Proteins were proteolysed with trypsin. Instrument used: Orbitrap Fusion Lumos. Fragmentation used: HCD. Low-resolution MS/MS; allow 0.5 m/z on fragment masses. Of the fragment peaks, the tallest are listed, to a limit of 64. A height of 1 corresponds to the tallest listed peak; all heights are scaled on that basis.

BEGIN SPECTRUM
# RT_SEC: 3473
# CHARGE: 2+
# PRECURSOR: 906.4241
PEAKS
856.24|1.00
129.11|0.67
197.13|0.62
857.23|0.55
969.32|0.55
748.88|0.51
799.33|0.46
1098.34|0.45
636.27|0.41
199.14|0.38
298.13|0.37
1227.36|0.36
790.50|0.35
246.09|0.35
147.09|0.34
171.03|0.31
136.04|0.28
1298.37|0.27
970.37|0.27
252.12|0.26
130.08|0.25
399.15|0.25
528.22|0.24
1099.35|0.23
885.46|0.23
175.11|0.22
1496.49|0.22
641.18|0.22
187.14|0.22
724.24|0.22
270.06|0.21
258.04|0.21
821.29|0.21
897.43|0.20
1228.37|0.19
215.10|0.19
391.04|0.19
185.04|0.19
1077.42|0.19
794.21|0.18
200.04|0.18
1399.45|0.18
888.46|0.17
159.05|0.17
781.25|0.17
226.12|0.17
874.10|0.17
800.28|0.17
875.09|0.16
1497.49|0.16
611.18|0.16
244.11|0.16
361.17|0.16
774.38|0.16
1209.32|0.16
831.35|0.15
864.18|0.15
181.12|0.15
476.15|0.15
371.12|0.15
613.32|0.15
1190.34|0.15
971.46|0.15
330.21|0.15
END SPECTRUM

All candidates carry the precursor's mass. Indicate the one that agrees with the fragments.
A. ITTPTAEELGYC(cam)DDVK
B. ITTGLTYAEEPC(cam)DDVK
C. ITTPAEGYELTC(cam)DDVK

Candidate A, ITTPTAEELGYC(cam)DDVK.

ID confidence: secure
Peak identities: {"147.09": "y1", "246.09": "y2", "361.17": "y3", "476.15": "y4", "636.27": "y5", "856.24": "y7", "969.32": "y8", "1098.34": "y9", "1227.36": "y10", "1298.37": "y11", "1399.45": "y12", "1496.49": "y13", "748.88": "y13++", "215.10": "b2", "129.11": "y1-H2O", "781.25": "y6-H2O", "1209.32": "y10-H2O", "197.13": "b2-H2O", "298.13": "b3-H2O", "187.14": "a2", "799.33": "y6 or y14++", "897.43": "precursor-H2O++", "136.04": "imm Y", "857.23": "y7 isotope", "970.37": "y8 isotope", "1099.35": "y9 isotope", "1228.37": "y10 isotope", "1497.49": "y13 isotope"}